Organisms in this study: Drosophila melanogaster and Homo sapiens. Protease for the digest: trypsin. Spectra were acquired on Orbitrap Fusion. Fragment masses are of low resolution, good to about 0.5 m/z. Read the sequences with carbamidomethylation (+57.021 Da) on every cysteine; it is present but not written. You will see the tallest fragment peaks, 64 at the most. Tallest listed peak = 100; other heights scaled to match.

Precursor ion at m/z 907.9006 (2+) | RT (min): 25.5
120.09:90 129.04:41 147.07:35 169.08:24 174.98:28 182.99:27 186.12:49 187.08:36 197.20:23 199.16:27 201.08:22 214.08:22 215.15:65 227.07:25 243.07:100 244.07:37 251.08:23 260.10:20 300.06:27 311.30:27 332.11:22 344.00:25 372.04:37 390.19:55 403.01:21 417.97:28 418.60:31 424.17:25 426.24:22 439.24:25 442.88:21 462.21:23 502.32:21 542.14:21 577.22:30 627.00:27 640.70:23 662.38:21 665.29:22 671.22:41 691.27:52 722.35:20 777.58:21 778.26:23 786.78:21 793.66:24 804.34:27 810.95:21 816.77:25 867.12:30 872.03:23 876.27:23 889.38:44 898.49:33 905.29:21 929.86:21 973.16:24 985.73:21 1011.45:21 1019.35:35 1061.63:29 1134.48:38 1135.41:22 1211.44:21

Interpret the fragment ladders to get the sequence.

For the precursor at m/z 907.9006 in charge state 2+, the neutral mass is 1813.787 Da.

y series, read from the C-terminus, starting from water plus a proton (19.018):
y1 147.07: +128.05 = K/Q
y2 260.10: +113.03 = L/I
y4 462.21: +202.11 = maybe A + M, or D + S, or T + T; order not shown
y5 577.22: +115.01 = D
y6 691.27: +114.05 = N
y7 804.34: +113.07 = L/I
y8 905.29: +100.95 = T
y9 1019.35: +114.06 = N
y10 1134.48: +115.13 = D
Last y ion to MH+: 680.31 = an open gap

b ladder, starting at 1.007 for a proton, read from the N-terminus:
b2 243.07: +242.06 = maybe E + L/I, or K/Q + N; order not shown
b3 390.19: +147.12 = F
b 1011.45: +621.26 = an open gap

Between the cleavages of b 390.19 and y 1134.48, by the precursor mass: 291.13 = maybe C(+57.02) + M, or K/Q + Y; order not shown

Result: [gap 242.06]F[gap 291.13]DNTLND[gap 202.11]L(K/Q), incomplete where a mass is shown. Read L as L or I.

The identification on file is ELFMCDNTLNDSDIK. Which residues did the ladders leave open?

242.06: EL, 242.127 by calculation
291.13: MC[Carbamidomethyl], 291.071 by calculation
202.11: SD, 202.059 by calculation
The whole peptide comes to 1813.786 Da, against 1813.787 measured.

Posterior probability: 99%
Fragment assignments:
147.07  y1
260.10  y2
462.21  y4
577.22  y5
691.27  y6
804.34  y7
905.29  y8
1019.35  y9
1134.48  y10
786.78  y13(2+)
243.07  b2
390.19  b3
1011.45  b8
129.04  y1-H2O
778.26  b6-H2O
215.15  a2
898.49  precursor-H2O(2+)
120.09  F immonium
1135.41  y10 iso1